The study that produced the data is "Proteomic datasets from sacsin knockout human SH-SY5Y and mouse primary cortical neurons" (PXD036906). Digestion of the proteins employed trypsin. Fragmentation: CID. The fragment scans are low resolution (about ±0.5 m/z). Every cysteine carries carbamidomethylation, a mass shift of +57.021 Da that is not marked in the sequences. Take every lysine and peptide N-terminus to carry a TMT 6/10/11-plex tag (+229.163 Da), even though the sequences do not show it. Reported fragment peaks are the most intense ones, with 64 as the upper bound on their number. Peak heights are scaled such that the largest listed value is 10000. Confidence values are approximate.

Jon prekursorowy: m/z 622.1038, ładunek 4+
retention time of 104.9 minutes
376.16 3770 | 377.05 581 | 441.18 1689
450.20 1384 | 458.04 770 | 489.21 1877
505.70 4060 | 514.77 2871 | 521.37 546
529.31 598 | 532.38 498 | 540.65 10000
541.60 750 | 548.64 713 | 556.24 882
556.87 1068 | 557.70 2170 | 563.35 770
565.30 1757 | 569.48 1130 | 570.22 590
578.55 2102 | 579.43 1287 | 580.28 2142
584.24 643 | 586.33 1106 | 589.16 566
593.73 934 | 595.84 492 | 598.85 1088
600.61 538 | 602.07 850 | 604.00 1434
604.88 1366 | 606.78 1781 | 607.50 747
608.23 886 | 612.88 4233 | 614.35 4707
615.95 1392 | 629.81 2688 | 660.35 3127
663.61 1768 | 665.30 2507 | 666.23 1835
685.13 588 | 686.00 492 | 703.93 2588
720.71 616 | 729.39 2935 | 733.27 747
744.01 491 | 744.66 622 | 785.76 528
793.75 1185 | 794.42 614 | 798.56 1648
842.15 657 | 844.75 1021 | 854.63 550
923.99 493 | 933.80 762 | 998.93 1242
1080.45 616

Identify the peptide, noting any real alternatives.
AALAEITEMVAQLHGTMIK, 0.99

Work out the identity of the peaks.
376.16,y1
489.21,y2
614.35,y9++
793.75,y12++
844.75,y13++
556.24,b4
685.13,b5
798.56,b6
580.28,b9++
629.81,b10++
665.30,b11++
854.63,b14++
998.93,b17++
514.77,y7++ or b8++
729.39,y11++ or b12++
377.05,y1 isotope

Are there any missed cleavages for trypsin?
There are none.